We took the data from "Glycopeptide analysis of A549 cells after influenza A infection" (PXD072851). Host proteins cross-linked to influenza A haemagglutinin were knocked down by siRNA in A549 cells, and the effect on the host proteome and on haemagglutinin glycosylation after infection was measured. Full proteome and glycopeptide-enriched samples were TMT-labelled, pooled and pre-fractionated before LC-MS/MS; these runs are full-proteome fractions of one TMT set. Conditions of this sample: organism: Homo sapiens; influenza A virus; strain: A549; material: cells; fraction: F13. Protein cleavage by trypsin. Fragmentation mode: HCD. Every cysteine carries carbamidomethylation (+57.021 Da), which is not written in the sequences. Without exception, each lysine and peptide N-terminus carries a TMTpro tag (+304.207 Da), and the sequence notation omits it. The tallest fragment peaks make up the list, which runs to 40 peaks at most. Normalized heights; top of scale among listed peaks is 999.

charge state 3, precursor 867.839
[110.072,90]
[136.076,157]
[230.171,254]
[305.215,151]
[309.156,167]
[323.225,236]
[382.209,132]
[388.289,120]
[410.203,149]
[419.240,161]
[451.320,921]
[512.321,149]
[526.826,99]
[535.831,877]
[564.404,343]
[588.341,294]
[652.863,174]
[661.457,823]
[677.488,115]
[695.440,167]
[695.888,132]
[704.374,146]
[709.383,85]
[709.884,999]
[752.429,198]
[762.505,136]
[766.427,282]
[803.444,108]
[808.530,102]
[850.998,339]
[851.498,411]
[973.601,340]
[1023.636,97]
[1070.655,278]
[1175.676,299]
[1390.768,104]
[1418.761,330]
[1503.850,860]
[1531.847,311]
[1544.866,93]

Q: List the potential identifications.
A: {"LRPELFDENLPPNTPLK": "99%"}

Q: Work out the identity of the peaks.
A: 709.884 = b9++, 451.320 = y1, 535.831 = y7++, 1503.850 = a10, 661.457 = y3, 564.404 = y2, 973.601 = y6, 1418.761 = b9, 1531.847 = b10, 1175.676 = b7, 588.341 = b7++, 766.427 = b10++, 1070.655 = y7, 652.863 = b8++, 309.156 = int. PPN, 305.215 = cleaved tag, 410.203 = int. PPNT, 762.505 = y4, 1390.768 = a9, 526.826 = y7-H2O++

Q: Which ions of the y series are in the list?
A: y1, y2, y3, y4, y6 and y7.

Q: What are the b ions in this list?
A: b7, b8, b9 and b10.

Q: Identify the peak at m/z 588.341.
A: m/z: 588.341 | Ion: b7++ | Description: the first 7 residues (LRPELFD), charge 2+